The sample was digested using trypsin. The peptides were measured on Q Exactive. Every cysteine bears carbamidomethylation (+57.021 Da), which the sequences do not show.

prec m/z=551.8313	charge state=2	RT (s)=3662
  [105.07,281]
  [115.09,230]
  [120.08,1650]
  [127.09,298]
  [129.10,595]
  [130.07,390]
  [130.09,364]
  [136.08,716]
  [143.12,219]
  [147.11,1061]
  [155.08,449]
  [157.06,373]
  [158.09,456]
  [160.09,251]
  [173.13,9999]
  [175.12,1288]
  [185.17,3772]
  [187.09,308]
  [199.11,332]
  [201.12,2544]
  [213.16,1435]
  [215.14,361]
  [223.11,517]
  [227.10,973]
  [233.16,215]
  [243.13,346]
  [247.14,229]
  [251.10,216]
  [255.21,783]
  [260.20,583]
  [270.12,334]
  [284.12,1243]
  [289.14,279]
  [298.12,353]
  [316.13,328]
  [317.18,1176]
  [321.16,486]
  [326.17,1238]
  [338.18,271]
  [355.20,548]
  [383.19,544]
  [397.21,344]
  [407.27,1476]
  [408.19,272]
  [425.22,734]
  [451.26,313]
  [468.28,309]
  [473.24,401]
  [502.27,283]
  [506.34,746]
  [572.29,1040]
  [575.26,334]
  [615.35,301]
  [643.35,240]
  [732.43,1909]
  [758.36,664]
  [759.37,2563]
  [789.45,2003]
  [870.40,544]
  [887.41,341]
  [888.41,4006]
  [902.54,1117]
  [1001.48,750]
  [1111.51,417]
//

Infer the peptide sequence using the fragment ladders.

The precursor at m/z 551.8313, charge 2+, has a neutral mass of 1101.648 Da.

y-ion series, C-terminus onward, starting at 19.018 (water plus a proton):
y1 147.11: +128.09 = K
y2 260.20: +113.09 = L/I
y3 407.27: +147.07 = F
y4 506.34: +99.07 = V
y6 732.43: +226.09 = a gap, perhaps E + P
y7 789.45: +57.02 = G
y8 902.54: +113.09 = L/I
The gap from the last y ion to the whole peptide (MH+) is 200.12, which corresponds to a gap, perhaps L/I + S, or T + V

b ions: N-terminus first, starting mass one proton (1.007):
b2 201.12: +200.11 = a gap, perhaps L/I + S, or T + V
b? 468.28: +267.16 = a gap that this step does not resolve

The complement of y 732.43 lies 97.05 from b 468.28: P
The complement of y 506.34 lies 129.04 from b 468.28: E

Putting the steps together: <200.11>LGPEVFLK. This is not a full sequence. Read L as L or I.

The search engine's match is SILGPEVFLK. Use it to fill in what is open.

Gap 200.11 -> SI (200.116)
Whole peptide: calculated 1101.643 Da, measured 1101.648.

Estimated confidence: 99%
Peaks accounted for:
a2 173.13
b2 201.12
y7 789.45
y6 732.43
imm. F 120.08
y3 407.27
GPE internal 284.12
PEV internal 326.17
y8 902.54
y1 147.11
PE internal 227.10
y4 506.34
y1-H2O 129.10
y2 260.20
GPEV internal 383.19
GP internal 155.08
PEVF internal 473.24
y1-NH3 130.09
LGPE internal 397.21
PE-CO internal 199.11
b5 468.28
GP-CO internal 127.09
VF internal 247.14
Looks chimeric with: VLEWFSYR (2+, m/z 550.28): y1 175.12, b2 213.16, y2 338.18, y3 425.22, y4 572.29, y5 758.36, y6 887.41